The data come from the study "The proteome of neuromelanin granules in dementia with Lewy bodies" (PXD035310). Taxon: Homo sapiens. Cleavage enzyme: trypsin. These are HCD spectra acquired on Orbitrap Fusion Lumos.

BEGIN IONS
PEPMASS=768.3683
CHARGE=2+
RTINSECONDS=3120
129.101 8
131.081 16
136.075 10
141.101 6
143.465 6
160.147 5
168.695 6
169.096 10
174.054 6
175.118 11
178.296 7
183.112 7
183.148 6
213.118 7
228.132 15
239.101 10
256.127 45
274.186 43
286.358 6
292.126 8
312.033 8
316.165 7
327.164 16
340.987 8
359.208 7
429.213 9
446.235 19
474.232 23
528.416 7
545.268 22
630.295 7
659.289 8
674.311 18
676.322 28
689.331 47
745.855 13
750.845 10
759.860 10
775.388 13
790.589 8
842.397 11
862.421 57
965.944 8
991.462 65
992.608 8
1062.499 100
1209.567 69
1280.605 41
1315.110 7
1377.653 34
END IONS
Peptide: [Carbamidomethyl]-TPAFAESVTEGDVR
Est. probability: 0.80
Peak annotations: 1062.499 (y10) | 1209.567 (y11) | 991.462 (y9) | 862.421 (y8) | 689.331 (y13(2+)) | 256.127 (b2) | 274.186 (y2) | 1280.605 (y12) | 1377.653 (y13) | 676.322 (y6) | 474.232 (b4) | 545.268 (b5) | 446.235 (y4) | 674.311 (b6) | 131.081 (a1) | 327.164 (b3) | 228.132 (a2) | 775.388 (y7) | 175.118 (y1) | 842.397 (b8-H2O) | 759.860 (precursor-NH3(2+)) | 169.096 (internal-PA) | 316.165 (internal-PAF) | 141.101 (internal-PA-CO)